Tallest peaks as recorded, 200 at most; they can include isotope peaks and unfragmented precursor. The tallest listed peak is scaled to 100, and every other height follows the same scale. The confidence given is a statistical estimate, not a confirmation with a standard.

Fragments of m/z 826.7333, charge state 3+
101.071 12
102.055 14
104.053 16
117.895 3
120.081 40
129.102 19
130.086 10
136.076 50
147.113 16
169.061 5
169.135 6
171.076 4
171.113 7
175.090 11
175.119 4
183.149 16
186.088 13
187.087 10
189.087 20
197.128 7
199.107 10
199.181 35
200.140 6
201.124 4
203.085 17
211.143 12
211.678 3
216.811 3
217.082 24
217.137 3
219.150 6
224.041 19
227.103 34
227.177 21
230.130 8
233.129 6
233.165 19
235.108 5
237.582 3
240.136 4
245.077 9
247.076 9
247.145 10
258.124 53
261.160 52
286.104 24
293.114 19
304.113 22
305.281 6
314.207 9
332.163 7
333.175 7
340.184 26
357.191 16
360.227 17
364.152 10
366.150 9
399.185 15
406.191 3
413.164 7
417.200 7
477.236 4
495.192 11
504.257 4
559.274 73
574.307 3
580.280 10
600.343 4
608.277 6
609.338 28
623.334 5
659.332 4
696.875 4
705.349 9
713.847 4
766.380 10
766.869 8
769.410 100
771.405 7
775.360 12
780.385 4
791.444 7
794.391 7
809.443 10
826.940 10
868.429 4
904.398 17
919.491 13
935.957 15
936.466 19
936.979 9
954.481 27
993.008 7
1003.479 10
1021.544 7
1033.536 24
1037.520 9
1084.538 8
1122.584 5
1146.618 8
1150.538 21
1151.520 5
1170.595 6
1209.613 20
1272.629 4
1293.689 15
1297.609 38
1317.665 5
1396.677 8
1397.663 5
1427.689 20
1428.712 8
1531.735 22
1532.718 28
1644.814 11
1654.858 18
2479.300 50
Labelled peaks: imm(E) 102.055, imm(M) 104.053, y1-H2O 129.102, y1-NH3 130.086, imm(Y) 136.076, y1 147.113, a2 175.090, b2 203.085, b3 366.150, b4 495.192, a5 580.280, b5 608.277, y5 609.338, y13^2 766.380, y16^2 935.957, y16^2 13C 936.466, y9 1037.520, y13 1531.735, y14 1644.814
Hits:
  MAYELPELPYAYDALEPHIDK: probable, 90%
Theoretical neutral mass: 2477.1825 Da | Precursor error: -1.8 ppm | Intensity explained: 18% | Protein match: Superoxide dismutase [Mn] (sodA, P54375) | Location: 1-21 | Stretches of unproven order: M1-A2, P6-E7, P9-Y12, D13-E16, P17-D20

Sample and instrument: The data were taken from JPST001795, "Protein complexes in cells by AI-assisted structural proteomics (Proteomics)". Species of origin: Bacillus subtilis subsp. subtilis str. 168. Recorded for this sample: strain: 168. Enzyme: trypsin. Analysis was carried out on Q Exactive.